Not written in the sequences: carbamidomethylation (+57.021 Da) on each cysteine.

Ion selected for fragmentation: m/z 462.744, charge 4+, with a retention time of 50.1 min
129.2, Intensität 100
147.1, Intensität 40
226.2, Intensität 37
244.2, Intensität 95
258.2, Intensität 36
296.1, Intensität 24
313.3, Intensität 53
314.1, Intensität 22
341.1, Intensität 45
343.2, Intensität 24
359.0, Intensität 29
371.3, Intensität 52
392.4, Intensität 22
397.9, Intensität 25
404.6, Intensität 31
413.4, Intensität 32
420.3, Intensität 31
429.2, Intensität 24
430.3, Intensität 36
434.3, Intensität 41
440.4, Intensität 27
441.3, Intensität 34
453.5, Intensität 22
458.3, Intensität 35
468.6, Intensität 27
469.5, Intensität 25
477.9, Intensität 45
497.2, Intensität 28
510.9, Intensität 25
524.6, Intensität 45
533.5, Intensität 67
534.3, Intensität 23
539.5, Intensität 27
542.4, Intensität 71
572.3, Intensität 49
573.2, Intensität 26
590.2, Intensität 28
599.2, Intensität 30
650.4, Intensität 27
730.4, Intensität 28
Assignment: RTLSNTGHSEIIKS[+79.9663]PK, likely, 80%; RTLSNTGHS[+79.9663]EIIKSPK, long shot, 15%
Same sequence; the site is what is uncertain.
Protein: Homeobox protein YHP1 (YHP1, Q04116) | Residues: 312-327 | Precursor neutral mass: 1846.947 Da
Matched peaks, taking the likeliest candidate:
a1	129.2
y1	147.1
y2-H2O	226.2
y2	244.2
b2	258.2
a3	343.2
b3	371.3
b8++	434.3
b4-H2O	440.4
y4-H3PO4 or b4-NH3	441.3
b4	458.3
b9++	477.9
y9-H3PO4++	510.9
y10-H3PO4++	539.5
b10++	542.4
b5	572.3
b11++	599.2
b7	730.4

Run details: Sample origin: Saccharomyces cerevisiae. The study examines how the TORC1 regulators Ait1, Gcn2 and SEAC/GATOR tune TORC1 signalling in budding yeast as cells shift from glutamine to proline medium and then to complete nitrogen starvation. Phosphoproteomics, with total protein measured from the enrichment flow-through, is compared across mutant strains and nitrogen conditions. The protease here was trypsin. The data come from Orbitrap Fusion Lumos. MS2 resolution: low (0.5 m/z tolerance).